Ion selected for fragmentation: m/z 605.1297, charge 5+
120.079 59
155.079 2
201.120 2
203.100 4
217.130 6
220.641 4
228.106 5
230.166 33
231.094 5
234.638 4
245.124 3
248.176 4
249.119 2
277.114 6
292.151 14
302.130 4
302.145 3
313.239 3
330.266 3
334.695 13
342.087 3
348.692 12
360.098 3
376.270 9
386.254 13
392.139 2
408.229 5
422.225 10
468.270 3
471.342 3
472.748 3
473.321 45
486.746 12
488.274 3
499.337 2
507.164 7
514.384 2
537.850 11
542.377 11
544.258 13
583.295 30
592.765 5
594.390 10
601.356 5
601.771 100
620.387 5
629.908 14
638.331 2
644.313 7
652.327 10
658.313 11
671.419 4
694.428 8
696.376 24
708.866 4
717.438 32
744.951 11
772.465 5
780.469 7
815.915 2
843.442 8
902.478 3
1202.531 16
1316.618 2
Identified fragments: 376.270: y1; 473.321: y2; 620.387: y3; 717.438: y4; 537.850: y5(2+); 594.390: y6(2+); 629.908: y7(2+); 694.428: y8(2+); 744.951: y9(2+); 780.469: y10(2+); 468.270: b2; 234.638: b2(2+); 583.295: b3; 292.151: b3(2+); 696.376: b4; 348.692: b4(2+); 843.442: b5; 422.225: b5(2+); 486.746: b6(2+); 544.258: b7(2+); 1202.531: b8; 601.771: b8(2+); 658.313: b9(2+); 592.765: b8-H2O(2+); 203.100: internal TE-CO; 217.130: internal PF-CO; 231.094: internal TE; 245.124: internal PF; 249.119: internal FE-CO; 277.114: internal FE; 302.130: internal ATE; 342.087: internal EDD-H2O; 360.098: internal EDD; 392.139: internal FED; 471.342: internal IK[TMT6plex]; 507.164: internal FEDD; 542.377: internal AIK[TMT6plex]; 671.419: internal EAIK[TMT6plex]; 120.079: immonium F; 230.166: cleaved tag
Peptide call: [TMT6plex]-THDIFEDDIFATEAIK[TMT6plex]PFPK[TMT6plex] (confidence 0.99)
Mods: a TMT 6/10/11-plex tag on the N-terminus, a TMT 6/10/11-plex tag on K16 and a TMT 6/10/11-plex tag on K20
Calculated mass: 3020.6468 Da
Precursor mass error: -11.4 ppm
Share of listed intensity explained: 84%
Bonds covered: 18 of 19
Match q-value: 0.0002
Precursor neutral mass: 3020.612 Da
Order not shown by the fragments: T1-H2

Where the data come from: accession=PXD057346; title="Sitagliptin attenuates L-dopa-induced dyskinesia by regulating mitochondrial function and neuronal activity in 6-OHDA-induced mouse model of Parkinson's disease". Species sampled: Mus musculus. Conditions of this sample: run type: fraction series; material: striatum; mixed conditions: vehicle + L-dopa and sitagliptin + L-dopa; fraction: fraction 05. The proteins were cleaved with trypsin. Spectra from Orbitrap Exploris 240, fragmentation method HCD.